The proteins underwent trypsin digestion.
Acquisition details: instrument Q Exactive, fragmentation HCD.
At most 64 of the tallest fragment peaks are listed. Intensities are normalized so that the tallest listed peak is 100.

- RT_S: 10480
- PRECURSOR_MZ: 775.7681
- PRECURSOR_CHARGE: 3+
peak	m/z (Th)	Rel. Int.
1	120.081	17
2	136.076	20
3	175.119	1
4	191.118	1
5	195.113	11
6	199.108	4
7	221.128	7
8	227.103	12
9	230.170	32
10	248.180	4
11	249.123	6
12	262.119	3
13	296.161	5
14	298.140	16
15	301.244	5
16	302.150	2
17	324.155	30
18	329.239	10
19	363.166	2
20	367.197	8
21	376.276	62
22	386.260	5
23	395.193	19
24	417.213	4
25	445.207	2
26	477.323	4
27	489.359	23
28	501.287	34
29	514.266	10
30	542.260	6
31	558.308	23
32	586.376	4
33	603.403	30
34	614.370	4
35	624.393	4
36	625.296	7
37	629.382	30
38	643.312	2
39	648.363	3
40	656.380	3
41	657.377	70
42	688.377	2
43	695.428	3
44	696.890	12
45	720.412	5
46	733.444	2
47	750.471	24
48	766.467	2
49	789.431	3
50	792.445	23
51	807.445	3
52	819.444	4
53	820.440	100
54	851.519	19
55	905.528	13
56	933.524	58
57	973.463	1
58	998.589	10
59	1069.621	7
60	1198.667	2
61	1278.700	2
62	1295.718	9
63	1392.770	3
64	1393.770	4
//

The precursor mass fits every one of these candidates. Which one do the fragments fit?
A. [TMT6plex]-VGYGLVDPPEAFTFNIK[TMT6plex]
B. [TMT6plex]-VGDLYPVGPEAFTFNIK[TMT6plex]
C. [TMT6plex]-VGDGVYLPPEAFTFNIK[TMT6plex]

C.

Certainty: 99%
Fragment ions:
120.081,Imm-F
136.076,Imm-Y
195.113,internal PP
199.108,internal PE-CO
221.128,internal FT-CO
227.103,internal PE
230.170,whole tag
249.123,internal FT
262.119,internal FN
298.140,internal PEA
301.244,a1
324.155,internal PPE
329.239,b1
363.166,internal TFN
376.276,y1
386.260,b2
395.193,internal PPEA
445.207,internal PEAF
489.359,y2
501.287,b3
542.260,internal PPEAF
558.308,b4
586.376,y3-NH3
603.403,y3
629.382,a5
643.312,internal PPEAFT
648.363,y9++
657.377,b5
688.377,y10-NH3++
696.890,y10++
733.444,y4-NH3
750.471,y4
792.445,a6
820.440,b6
851.519,y5
905.528,a7
933.524,b7
998.589,y6
1069.621,y7
1198.667,y8
1278.700,y9-NH3
1295.718,y9
1392.770,y10
1393.770,y10 isotope